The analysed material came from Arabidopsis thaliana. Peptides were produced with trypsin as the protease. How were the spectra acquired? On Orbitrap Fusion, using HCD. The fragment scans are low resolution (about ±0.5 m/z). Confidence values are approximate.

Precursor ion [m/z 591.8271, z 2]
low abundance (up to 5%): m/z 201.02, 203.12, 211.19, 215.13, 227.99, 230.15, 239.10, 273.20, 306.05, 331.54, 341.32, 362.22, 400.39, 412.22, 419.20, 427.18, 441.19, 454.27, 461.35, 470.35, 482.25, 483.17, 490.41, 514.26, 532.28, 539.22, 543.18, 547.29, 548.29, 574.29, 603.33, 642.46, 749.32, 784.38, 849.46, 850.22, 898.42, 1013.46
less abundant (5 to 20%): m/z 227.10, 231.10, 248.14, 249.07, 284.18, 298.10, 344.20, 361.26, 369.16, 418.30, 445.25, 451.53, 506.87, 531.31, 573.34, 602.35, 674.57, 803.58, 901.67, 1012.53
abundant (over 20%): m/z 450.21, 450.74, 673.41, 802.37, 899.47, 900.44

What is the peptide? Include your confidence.
AVLPEAALGADR
Estimated confidence: very high

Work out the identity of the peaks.
361.26 → y3+ +ADR
418.30 → y4+ +G
531.31 → y5+ +L
602.35 → y6+ +A
673.41 → y7+ +A
802.37 → y8+ +E
899.47 → y9+ +P
450.21 → y9++
1012.53 → y10+ +L
506.87 → y10++
284.18 → b3+ +AVL
273.20 → y2-NH3+
344.20 → y3-NH3+
514.26 → y5-NH3+
784.38 → y8-H2O+
482.25 → a5+
362.22 → y3+ isotope
419.20 → y4+ isotope
532.28 → y5+ isotope
603.33 → y6+ isotope
674.57 → y7+ isotope
900.44 → y9+ isotope
1013.46 → y10+ isotope

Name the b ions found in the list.
b3.